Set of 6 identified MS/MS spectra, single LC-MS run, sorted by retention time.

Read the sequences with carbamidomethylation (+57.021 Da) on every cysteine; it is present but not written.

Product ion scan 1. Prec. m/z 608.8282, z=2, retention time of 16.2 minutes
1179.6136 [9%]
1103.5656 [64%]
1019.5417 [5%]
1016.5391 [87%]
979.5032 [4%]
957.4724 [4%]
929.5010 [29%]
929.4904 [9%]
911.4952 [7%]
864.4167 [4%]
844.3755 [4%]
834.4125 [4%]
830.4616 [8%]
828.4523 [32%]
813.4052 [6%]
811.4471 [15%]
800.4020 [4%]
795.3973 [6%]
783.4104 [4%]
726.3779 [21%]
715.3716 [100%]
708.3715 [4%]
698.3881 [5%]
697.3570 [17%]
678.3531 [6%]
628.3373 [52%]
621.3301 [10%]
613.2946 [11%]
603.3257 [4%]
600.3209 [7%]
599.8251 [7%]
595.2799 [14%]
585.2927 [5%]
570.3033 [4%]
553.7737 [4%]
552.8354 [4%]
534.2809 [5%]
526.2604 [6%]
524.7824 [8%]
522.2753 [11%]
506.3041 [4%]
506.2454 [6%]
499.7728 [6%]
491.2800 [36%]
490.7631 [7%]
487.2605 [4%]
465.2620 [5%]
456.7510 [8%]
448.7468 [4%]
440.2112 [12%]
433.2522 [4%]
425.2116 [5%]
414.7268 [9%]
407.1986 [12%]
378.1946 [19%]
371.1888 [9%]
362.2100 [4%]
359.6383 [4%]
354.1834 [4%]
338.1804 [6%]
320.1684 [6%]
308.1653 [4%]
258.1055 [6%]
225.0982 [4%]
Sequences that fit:
1) LSSTISHLSSGK (0.99)
Modified residues: none
Formula: C51H89N15O19
Precursor error: -3.3 ppm
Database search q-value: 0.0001
Protein match: Flocculation protein FLO11-like (LOC113109723, A0A6P6Q6Z3)
Location: 233-244
Order not shown by the fragments: S9-K12
Annotated peaks: 225.0982 (int SH) | 320.1684 (int ISH-18) | 338.1804 (int ISH) | 371.1888 (b4-18) | 378.1946 (y4) | 414.7268 (y8^2+) | 425.2116 (int SHLS) | 491.2800 (y5) | 599.8251 (precursor-18^2+) | 600.3209 (precursor-17^2+) | 628.3373 (y6) | 697.3570 (y7-18) | 708.3715 (b7-18) | 715.3716 (y7) | 726.3779 (b7) | 828.4523 (y8) | 911.4952 (y9-18) | 929.5010 (y9) | 1016.5391 (y10) | 1103.5656 (y11)

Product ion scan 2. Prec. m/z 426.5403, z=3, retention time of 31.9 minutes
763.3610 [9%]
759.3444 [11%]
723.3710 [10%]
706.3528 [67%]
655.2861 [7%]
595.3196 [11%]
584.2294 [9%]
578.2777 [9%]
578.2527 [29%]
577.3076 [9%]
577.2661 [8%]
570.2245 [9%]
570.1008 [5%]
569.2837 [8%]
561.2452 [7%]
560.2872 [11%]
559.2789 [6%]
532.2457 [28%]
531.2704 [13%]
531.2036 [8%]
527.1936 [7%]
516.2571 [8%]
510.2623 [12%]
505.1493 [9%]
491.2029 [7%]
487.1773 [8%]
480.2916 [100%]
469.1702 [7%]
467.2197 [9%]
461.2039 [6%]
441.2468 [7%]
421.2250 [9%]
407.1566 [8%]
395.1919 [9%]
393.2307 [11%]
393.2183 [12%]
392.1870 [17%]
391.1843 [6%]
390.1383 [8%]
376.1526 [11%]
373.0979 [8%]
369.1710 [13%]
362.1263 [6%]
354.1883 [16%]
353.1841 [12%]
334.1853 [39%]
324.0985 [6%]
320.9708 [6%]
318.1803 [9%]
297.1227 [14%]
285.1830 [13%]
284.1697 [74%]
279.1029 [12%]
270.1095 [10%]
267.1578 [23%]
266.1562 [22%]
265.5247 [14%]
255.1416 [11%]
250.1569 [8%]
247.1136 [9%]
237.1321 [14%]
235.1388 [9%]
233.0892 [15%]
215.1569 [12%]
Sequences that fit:
1) YDIYQDPVHK (0.98)
Modified residues: none
Formula: C59H84N14O18
Precursor error: -7.6 ppm
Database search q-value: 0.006
Order not shown by the fragments: Y1-D2, P7-V8, H9-K10
Annotated peaks: 279.1029 (b2) | 284.1697 (y2) | 334.1853 (int PVH) | 353.1841 (y6-18^2+) | 392.1870 (b3) | 407.1566 (int YQD) | 480.2916 (y4) | 577.3076 (y5-18) | 595.3196 (y5) | 706.3528 (y6-17) | 723.3710 (y6)

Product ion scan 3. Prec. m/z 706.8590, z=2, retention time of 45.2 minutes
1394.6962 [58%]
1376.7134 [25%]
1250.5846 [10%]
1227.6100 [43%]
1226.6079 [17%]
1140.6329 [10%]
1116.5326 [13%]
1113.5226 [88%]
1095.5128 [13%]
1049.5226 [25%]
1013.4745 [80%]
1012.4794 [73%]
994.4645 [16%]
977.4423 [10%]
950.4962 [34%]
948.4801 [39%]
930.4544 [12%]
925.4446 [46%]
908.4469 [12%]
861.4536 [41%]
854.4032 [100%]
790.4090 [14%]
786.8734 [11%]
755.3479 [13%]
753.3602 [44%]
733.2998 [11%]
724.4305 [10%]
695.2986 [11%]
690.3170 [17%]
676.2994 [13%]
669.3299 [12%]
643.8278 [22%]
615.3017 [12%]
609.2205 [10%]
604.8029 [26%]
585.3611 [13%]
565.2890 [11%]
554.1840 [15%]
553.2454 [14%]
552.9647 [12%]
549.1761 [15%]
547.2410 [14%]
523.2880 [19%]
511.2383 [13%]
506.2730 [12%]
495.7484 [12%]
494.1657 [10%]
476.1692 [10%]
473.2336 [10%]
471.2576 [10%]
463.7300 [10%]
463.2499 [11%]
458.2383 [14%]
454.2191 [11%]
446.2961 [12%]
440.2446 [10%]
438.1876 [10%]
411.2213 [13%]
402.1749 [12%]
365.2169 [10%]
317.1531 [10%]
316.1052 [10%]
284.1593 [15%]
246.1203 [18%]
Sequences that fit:
1) SVLTSATCM[Oxidation]SVLK (0.99)
Modified residues: oxidation on M9
Formula: C58H105N15O21S2
Precursor error: -1.2 ppm
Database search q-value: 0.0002
Protein match: Protein Z, vitamin K-dependent plasma glycoprotein b (prozb, A0A6P6NS33)
Location: 213-225
Order not shown by the fragments: S1-V2, C8-M9, S10-K13
Annotated peaks: 446.2961 (y4) | 454.2191 (y8-18^2+) | 604.8029 (y11-18^2+) | 753.3602 (y6) | 790.4090 (y7-64) | 854.4032 (y7) | 925.4446 (y8) | 948.4801 (y9-64) | 994.4645 (y9-18) | 1012.4794 (y9) | 1013.4745 (y9 isotope) | 1049.5226 (y10-64) | 1095.5128 (y10-18) | 1113.5226 (y10) | 1226.6079 (y11)

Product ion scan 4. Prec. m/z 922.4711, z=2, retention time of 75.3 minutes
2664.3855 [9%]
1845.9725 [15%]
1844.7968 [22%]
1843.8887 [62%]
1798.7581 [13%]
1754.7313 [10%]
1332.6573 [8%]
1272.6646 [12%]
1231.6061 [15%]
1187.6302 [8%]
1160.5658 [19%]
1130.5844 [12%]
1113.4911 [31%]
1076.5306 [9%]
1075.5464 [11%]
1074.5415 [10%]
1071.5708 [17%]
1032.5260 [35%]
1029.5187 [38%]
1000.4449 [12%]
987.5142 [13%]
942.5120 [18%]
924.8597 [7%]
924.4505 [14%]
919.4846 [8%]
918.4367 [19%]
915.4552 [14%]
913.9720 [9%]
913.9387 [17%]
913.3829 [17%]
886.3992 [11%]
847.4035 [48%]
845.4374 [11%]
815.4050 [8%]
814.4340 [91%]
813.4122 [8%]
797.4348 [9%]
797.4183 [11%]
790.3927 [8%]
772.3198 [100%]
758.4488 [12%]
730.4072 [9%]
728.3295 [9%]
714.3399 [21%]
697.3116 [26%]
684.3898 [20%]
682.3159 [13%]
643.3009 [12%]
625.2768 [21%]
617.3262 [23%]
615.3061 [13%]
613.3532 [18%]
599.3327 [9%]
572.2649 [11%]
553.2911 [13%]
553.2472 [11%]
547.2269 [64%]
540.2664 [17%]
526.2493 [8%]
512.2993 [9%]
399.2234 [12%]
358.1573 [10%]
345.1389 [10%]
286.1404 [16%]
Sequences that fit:
1) GVEILTAMSQPVQLSDR (0.90)
Modified residues: none
Formula: C78H134N22O27S
Precursor error: -12.6 ppm
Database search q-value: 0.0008
Protein match: T-complex protein 1 subunit delta (LOC113059739, A0A6P6LHP2)
Location: 138-154
Order not shown by the fragments: G1-E3, P11-R17
Annotated peaks: 286.1404 (b3) | 399.2234 (b4) | 512.2993 (b5) | 613.3532 (b6) | 684.3898 (b7) | 797.4183 (b8-18) | 814.4340 (y7) | 913.9720 (precursor-17^2+) | 942.5120 (y8) | 1029.5187 (y9) | 1160.5658 (y10) | 1231.6061 (y11) | 1332.6573 (y12)
Another precursor seems to contribute: VEELSVLSDNTALNAIR [z=2] - 358.1573 (b3) | 758.4488 (y7) | 987.5142 (y9) | 1187.6302 (y11)

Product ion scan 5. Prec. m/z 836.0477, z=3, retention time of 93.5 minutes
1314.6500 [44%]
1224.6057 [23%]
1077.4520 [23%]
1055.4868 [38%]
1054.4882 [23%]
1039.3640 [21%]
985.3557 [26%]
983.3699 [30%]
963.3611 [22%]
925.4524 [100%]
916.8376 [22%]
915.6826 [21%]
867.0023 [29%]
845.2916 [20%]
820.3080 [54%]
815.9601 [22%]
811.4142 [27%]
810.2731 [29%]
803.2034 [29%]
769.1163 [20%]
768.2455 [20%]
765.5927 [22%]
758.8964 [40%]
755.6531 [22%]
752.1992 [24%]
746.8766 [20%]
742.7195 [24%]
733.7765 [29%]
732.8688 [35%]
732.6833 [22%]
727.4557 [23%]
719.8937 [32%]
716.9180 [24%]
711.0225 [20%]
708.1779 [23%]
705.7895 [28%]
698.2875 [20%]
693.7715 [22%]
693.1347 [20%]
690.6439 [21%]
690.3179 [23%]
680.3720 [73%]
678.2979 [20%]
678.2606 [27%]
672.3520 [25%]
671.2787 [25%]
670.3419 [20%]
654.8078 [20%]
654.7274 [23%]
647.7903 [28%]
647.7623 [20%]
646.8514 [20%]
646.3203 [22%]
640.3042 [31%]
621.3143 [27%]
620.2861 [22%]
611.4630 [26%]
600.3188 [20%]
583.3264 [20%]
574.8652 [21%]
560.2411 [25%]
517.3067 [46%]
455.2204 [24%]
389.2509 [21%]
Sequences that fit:
1) GFGNEEGEYWLGLENMYQLTR (0.90)
Modified residues: none
Formula: C112H160N28O36S
Precursor error: -2.3 ppm
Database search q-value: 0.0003
Order not shown by the fragments: G1-E8, W10-L11, G12-L13, L19-R21
Annotated peaks: 389.2509 (y3) | 517.3067 (y4) | 680.3720 (y5) | 811.4142 (y6) | 820.3080 (b8) | 925.4524 (y7) | 983.3699 (b9) | 1054.4882 (y8) | 1224.6057 (y10)

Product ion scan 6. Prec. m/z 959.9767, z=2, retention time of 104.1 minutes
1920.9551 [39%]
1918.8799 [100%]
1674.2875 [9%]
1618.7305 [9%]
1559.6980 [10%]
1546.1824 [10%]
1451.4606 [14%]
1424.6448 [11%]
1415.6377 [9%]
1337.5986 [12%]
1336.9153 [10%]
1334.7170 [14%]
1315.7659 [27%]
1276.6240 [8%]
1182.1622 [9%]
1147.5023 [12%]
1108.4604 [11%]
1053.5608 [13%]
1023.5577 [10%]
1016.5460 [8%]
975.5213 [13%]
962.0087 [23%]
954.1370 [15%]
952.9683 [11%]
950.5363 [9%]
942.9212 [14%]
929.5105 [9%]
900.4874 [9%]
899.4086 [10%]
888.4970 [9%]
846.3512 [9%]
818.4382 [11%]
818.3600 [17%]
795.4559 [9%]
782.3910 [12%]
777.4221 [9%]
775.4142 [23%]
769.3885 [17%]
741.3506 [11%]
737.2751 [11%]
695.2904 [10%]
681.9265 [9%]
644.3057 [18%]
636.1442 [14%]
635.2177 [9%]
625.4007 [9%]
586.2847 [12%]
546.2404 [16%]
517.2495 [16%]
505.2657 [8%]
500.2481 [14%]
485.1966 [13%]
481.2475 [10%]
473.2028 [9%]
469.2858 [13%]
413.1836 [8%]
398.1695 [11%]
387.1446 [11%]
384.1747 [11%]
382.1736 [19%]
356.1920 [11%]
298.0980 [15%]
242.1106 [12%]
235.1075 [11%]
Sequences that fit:
1) SFFYVGDQSLTVDIEAK (0.90)
Modified residues: none
Formula: C88H131N19O29
Precursor error: +1.5 ppm
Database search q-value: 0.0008
Protein match: Complement C3-like (LOC113097363, A0A6P6PBH0)
Location: 241-257
Order not shown by the fragments: S1-F2, Y4-V5, G6-Q8, T11-K17
Annotated peaks: 235.1075 (b2) | 382.1736 (b3) | 644.3057 (b5) | 769.3885 (y14^2+) | 775.4142 (y7) | 888.4970 (y8) | 975.5213 (y9)

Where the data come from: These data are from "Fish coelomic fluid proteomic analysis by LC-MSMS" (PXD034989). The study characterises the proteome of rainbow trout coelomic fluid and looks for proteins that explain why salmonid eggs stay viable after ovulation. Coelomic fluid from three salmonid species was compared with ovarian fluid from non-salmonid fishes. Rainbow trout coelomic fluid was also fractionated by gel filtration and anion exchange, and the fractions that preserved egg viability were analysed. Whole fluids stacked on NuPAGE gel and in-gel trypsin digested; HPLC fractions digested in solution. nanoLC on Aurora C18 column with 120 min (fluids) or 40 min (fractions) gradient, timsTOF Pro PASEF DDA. Proteins were digested with trypsin. Source instrument: timsTOF Pro.